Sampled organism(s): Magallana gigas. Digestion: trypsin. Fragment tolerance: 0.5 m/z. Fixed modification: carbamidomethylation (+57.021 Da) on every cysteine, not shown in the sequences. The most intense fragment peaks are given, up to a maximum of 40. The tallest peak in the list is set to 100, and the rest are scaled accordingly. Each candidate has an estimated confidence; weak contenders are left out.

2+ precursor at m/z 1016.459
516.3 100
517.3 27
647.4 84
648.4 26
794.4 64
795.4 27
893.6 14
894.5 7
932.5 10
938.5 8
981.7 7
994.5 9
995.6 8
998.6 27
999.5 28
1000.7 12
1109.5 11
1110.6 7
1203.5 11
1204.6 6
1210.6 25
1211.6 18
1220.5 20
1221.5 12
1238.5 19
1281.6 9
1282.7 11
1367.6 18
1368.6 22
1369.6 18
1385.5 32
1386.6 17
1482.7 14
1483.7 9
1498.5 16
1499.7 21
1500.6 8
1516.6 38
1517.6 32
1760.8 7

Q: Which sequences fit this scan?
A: DSEAFNSATDTVFMPFPR
Reliability: 0.99
Alternatives: none in contention

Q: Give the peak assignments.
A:
  516.3 y4
  647.4 y5
  794.4 y6
  893.6 y7
  994.5 y8
  1109.5 y9
  1210.6 y10
  1281.6 y11
  1482.7 y13
  1238.5 b12
  1385.5 b13
  1516.6 b14
  1760.8 b16
  1220.5 b12-H2O
  1367.6 b13-H2O
  1498.5 b14-H2O
  1499.7 b14-NH3
  1368.6 y12 or b13-NH3
  517.3 y4 iso1
  648.4 y5 iso1
  795.4 y6 iso1
  894.5 y7 iso1
  1110.6 y9 iso1
  1211.6 y10 iso1
  1386.6 b13 iso1
  1483.7 y13 iso1
  1500.6 b14-NH3 iso1
  1517.6 b14 iso1

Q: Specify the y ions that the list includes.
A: y4, y5, y6, y7, y8, y9, y10, y11 and y13.